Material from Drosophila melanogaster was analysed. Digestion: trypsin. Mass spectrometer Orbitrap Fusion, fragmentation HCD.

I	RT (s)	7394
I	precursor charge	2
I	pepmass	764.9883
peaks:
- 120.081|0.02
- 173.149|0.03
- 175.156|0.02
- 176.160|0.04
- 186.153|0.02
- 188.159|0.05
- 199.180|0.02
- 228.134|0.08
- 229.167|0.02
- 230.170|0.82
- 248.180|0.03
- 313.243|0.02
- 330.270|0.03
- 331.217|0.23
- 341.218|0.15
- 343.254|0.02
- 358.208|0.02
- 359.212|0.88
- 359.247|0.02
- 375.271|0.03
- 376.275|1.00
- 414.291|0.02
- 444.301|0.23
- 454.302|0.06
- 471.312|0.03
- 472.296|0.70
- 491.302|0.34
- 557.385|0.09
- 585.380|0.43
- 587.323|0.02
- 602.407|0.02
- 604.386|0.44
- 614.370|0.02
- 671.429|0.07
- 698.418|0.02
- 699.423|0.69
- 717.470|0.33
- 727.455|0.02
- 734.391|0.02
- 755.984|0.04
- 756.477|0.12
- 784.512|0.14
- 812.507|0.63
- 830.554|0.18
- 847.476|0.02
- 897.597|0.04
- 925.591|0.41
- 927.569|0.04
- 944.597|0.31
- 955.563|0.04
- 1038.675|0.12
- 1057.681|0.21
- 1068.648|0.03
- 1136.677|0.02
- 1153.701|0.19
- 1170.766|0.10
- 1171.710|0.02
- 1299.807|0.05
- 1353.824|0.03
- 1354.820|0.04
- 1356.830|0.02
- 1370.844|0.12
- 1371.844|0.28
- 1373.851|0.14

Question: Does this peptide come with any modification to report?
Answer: Yes, this peptide carries a TMT 6/10/11-plex tag on the N-terminus and a TMT 6/10/11-plex tag on K9.

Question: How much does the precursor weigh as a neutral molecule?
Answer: In daltons, 1527.962, from (m/z − 1.00728) × 2.

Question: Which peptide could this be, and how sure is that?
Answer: [TMT6plex]-EIINLIIDK[TMT6plex]
How sure: confident

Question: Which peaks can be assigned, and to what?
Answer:
376.275,y1 +K[TMT6plex]
491.302,y2 +D
604.386,y3 +I
717.470,y4 +I
830.554,y5 +L
944.597,y6 +N
1057.681,y7 +I
1170.766,y8 +I
359.212,b1 +[TMT6plex]-E
472.296,b2 +I
585.380,b3 +I
699.423,b4 +N
812.507,b5 +L
925.591,b6 +I
1038.675,b7 +I
1153.701,b8 +D
359.247,y1-NH3
927.569,y6-NH3
1136.677,b8-NH3
331.217,a1
444.301,a2
557.385,a3
671.429,a4
784.512,a5
897.597,a6
755.984,precursor-H2O^2
756.477,precursor-NH3^2
228.134,int IN
341.218,int IIN
454.302,int IINL
230.170,intact tag

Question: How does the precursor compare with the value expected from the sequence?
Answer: The mass error is -1.4 ppm, as the calculated m/z is 764.9894.

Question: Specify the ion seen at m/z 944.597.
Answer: The ion at m/z 944.597 is y6, corresponding to the last 6 residues (NLIIDK), charge 1+.

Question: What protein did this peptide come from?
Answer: phospholipase A2 (CG6718, Q29R25), residues 209 to 217 (not unique: other genes encoding it, 1).